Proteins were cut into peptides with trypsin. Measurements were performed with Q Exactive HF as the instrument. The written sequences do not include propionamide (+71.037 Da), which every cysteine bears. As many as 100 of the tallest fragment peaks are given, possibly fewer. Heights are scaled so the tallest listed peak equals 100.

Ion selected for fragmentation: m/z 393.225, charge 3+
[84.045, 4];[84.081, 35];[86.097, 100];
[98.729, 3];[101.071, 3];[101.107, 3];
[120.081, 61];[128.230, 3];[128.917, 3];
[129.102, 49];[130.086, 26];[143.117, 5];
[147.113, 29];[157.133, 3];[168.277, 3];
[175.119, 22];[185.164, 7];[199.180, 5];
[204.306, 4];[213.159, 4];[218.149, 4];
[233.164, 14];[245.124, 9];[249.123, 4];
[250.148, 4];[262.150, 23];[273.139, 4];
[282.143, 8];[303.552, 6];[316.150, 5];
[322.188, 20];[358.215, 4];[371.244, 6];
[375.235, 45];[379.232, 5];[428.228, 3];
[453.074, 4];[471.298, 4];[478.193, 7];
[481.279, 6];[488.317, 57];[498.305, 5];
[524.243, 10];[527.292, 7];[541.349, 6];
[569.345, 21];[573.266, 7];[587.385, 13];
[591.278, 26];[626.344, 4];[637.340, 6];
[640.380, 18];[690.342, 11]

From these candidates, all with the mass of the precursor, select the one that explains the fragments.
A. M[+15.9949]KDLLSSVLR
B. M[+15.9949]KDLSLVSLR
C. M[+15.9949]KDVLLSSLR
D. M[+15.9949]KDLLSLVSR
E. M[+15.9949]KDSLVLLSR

Option: E; peptide: M[+15.9949]KDSLVLLSR.

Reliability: 99%
Peaks accounted for: 86.10 (immonium L/I) | 488.32 (y4+) | 375.24 (y3+) | 84.08 (immonium K-NH3) | 591.28 (b5+) | 262.15 (y2+) | 175.12 (y1+) | 587.39 (y5+) | 690.34 (b6+) | 245.12 (y2-NH3+) | 573.27 (b5-H2O+) | 478.19 (b4+) | 185.16 (internal LV-CO) | 316.15 (internal DSL) | 626.34 (b6-CH4SO+) | 213.16 (internal LV) | 471.30 (y4-NH3+) | 101.11 (immonium K)